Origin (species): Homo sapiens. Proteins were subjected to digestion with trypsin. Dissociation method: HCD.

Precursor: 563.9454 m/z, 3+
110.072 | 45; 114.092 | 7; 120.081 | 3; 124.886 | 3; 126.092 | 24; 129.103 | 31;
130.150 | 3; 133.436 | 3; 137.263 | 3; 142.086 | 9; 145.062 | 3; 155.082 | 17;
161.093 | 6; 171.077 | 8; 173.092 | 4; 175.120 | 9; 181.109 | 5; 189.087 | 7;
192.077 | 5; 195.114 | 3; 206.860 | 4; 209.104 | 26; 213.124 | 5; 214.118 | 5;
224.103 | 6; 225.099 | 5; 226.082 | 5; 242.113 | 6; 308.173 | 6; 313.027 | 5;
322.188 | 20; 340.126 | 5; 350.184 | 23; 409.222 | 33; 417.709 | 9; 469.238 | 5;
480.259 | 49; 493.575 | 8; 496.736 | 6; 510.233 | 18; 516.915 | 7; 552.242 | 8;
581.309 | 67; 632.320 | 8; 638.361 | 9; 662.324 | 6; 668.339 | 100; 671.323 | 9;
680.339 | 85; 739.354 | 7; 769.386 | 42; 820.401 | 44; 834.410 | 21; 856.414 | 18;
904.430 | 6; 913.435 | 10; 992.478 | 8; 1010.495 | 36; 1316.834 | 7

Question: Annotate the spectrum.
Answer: y_1 (175.120), y_2 (322.188), y_3 (409.222), y_4 (480.259), y_5 (581.309), y_6 (668.339), y_7 (769.386), y_8 (856.414), y_9 (913.435), y_10 (1010.495), y_14^2 (739.354), b_1 (142.086), b_2 (213.124), b_3 (350.184), b_5 (552.242), b_6 (680.339), b_8 (834.410), b_8^2 (417.709), y_10-H2O (992.478), b_2-H2O (195.114), b_6-H2O (662.324), b_9-NH3 (904.430), a_1 (114.092), int GS (145.062), int PG (155.082), int ST-CO (161.093), int ST-H2O (171.077), int TA (173.092), int AH-CO (181.109), int ST (189.087), int AH (209.104), int PGS-H2O (224.103), int HS (225.099), int PGS (242.113), int HSD (340.126), H immonium (110.072), F immonium (120.081)

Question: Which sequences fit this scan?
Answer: (ac)-VAHSDKPGSTSTASFR
Estimated confidence: 99%
Other possibilities: -

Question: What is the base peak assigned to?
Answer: Identity of m/z 668.339: y_6 - the last 6 residues (STASFR), charge 1+.

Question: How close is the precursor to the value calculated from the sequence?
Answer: Calculated m/z: 563.9445; error: +1.5 ppm.

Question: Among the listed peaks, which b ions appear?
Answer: b1, b2, b3, b5, b6 and b8.

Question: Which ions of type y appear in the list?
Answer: y1, y2, y3, y4, y5, y6, y7, y8, y9, y10 and y14.